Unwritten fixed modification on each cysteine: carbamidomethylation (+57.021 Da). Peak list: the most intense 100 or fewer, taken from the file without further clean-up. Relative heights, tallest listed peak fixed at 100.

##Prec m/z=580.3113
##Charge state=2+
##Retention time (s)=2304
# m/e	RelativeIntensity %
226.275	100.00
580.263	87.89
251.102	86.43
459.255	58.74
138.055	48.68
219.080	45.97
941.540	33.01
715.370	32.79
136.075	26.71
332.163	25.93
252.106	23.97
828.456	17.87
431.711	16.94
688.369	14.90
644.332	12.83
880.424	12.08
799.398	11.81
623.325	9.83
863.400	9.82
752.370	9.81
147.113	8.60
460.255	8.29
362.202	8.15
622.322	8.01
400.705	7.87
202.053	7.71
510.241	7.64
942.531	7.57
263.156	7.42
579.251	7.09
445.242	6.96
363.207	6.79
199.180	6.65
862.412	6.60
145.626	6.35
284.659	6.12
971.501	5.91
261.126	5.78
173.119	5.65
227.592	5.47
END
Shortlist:
- AM(+15.99)LLAGQPGTGK - 0.99
PTMs: oxidation on M2
Molecular formula: C49H86N14O16S
Precursor mass error: +1.2 ppm
Protein match: RuvB-like helicase (CHLRE_10g442700v5, A8II71)
Position in protein: 71-82
Species: Chlamydomonas reinhardtii
Precursor neutral mass: 1158.608 Da
Order taken from the database: A1-M2, G6-Q7, G9-G11
Fragment assignments:
147.113  y1
362.202  y4
459.255  y5
644.332  y7
715.370  y8
828.456  y9
941.540  y10
219.080  b2
332.163  b3
445.242  b4
460.255  y5 M+1

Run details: The study covers Synechocystis sp. PCC 6803 and Chlamydomonas reinhardtii. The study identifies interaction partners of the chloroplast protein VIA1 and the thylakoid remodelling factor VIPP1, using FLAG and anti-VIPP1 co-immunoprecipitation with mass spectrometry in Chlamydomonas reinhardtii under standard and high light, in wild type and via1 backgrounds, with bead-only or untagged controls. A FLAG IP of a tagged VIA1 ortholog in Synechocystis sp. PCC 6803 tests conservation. Sample conditions: extract: co-immunoprecipitation eluate, in-gel trypsin digest. The peptides come from proteins digested with trypsin. Ion dissociation was performed by HCD.